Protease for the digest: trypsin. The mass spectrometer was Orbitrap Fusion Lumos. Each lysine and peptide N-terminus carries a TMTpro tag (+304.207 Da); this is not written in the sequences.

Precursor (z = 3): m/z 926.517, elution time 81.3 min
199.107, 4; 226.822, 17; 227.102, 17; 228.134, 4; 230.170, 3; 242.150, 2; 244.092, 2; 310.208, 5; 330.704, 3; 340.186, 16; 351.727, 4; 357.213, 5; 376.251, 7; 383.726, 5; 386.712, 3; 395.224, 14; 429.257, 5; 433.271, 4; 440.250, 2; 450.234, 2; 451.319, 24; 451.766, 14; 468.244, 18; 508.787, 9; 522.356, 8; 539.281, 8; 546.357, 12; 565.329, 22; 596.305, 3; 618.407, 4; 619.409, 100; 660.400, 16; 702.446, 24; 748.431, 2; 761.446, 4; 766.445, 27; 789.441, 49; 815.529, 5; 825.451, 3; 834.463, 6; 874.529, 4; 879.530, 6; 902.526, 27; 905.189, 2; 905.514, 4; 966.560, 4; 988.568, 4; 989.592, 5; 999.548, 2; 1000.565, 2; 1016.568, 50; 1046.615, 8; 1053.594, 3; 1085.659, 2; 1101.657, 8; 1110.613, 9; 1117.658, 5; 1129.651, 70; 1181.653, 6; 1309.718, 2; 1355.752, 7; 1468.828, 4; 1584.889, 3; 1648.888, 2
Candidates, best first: {"AGLNEINLPELQAGSSIM(ox)PAK": "very strong, 99%"}
Mods: oxidation on M18
Calculated mass: 2776.5290 Da
Explained intensity: 83%
Cleavages seen: 19 of 20
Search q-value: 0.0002
Peak identities:
199.107, 4 [internal-PE-CO]; 226.822, 17 [?]; 227.102, 17 [internal-PE]; 228.134, 4 [internal-LN]; 230.170, 3 [?]; 242.150, 2 [internal-LQ]; 244.092, 2 [internal-NE]; 310.208, 5 [y3++]; 330.704, 3 [?]; 340.186, 16 [internal-LPE]; 351.727, 4 [y4-CH4SO++]; 357.213, 5 [?]; 376.251, 7 [b1]; 383.726, 5 [y4++]; 386.712, 3 [?]; 395.224, 14 [?]; 429.257, 5 [?]; 433.271, 4 [b2]; 440.250, 2 [?]; 450.234, 2 [?]; 451.319, 24 [y1]; 451.766, 14 [?]; 468.244, 18 [internal-PELQ]; 508.787, 9 [?]; 522.356, 8 [y2]; 539.281, 8 [internal-PELQA]; 546.357, 12 [b3]; 565.329, 22 [?]; 596.305, 3 [internal-PELQAG]; 618.407, 4 [?]; 619.409, 100 [y3]; 660.400, 16 [b4]; 702.446, 24 [y4-CH4SO]; 748.431, 2 [y4-H2O]; 761.446, 4 [a5]; 766.445, 27 [y4]; 789.441, 49 [b5]; 815.529, 5 [y5-CH4SO]; 825.451, 3 [?]; 834.463, 6 [?]; 874.529, 4 [a6]; 879.530, 6 [y5]; 902.526, 27 [b6]; 905.189, 2 [precursor-CH4SO+++]; 905.514, 4 [?]; 966.560, 4 [y6]; 988.568, 4 [a7]; 989.592, 5 [y7-CH4SO]; 999.548, 2 [b7-NH3]; 1000.565, 2 [?]; 1016.568, 50 [b7]; 1046.615, 8 [y8-CH4SO]; 1053.594, 3 [y7]; 1085.659, 2 [?]; 1101.657, 8 [a8]; 1110.613, 9 [y8]; 1117.658, 5 [y9-CH4SO]; 1129.651, 70 [b8]; 1181.653, 6 [y9]; 1309.718, 2 [y10]; 1355.752, 7 [b10]; 1468.828, 4 [b11]; 1584.889, 3 [y13-CH4SO]; 1648.888, 2 [y13]